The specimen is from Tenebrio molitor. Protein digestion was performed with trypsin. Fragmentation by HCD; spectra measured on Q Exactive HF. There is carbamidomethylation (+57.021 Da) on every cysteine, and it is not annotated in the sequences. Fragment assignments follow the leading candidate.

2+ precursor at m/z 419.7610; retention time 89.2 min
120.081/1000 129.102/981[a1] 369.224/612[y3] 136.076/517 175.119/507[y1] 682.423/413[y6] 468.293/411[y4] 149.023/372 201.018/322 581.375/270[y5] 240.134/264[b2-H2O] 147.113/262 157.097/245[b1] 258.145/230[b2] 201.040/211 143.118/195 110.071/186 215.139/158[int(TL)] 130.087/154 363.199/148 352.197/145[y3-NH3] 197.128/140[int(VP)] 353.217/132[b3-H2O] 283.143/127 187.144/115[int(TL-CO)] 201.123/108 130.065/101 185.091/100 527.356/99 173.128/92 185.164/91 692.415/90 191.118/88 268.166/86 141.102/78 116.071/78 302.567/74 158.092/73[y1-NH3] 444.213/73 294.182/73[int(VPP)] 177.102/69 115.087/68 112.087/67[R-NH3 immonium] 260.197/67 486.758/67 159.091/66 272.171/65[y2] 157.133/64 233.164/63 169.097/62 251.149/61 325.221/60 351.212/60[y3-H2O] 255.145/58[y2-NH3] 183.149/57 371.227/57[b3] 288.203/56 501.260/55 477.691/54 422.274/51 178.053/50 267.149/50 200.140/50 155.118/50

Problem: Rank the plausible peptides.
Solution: {"[+43.0058]-ITLVPPR": "90%"}

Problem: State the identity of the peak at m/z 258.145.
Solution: Peak m/z 258.145 -> b2: the first 2 residues (IT), charge 1+.